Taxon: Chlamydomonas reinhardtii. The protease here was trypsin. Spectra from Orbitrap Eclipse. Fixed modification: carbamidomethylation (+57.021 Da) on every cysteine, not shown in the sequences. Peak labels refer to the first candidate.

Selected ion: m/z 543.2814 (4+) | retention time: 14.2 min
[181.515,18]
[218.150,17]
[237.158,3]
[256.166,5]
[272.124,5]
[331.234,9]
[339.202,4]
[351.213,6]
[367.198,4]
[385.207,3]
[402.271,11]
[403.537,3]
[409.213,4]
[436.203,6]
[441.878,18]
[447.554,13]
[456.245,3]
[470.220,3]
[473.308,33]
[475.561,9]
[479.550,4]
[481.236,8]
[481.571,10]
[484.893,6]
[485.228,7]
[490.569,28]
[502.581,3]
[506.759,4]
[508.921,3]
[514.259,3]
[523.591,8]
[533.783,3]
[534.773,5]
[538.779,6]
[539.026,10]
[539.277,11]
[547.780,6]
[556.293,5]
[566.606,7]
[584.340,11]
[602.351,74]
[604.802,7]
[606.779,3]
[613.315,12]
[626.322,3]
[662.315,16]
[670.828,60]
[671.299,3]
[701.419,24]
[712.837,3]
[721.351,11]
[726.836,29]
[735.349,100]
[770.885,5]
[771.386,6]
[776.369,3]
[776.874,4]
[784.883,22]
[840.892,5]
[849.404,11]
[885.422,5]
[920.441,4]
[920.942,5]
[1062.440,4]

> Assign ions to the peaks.
218.150  y2
237.158  y5^2+
256.166  int(AAL)
272.124  int(EAA)
331.234  y3
351.213  y7^2+
385.207  int(EAAL)
402.271  y4
409.213  b10^3+
447.554  b11^3+
473.308  y5
485.228  int(ARPC)
490.569  b12^3+
506.759  b8^2+
523.591  b13^3+
538.779  precursor-18^4+
539.026  precursor-17^4+
539.277  precursor-17^4+ 13C
547.780  b9-17^2+
556.293  b9^2+
566.606  b14^3+
584.340  y6-18
602.351  y6
604.802  b10-17^2+
662.315  b11-17^2+
670.828  b11^2+
701.419  y7
726.836  b12-17^2+
735.349  b12^2+
770.885  y14-17^2+
771.386  y14-17^2+ 13C
776.369  b13-17^2+
776.874  b13-17^2+ 13C
784.883  b13^2+
840.892  b14-17^2+
849.404  b14^2+
920.441  b16^2+
920.942  b16^2+ 13C

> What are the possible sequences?
#1 KARPCRENVNDEVEAALAK, high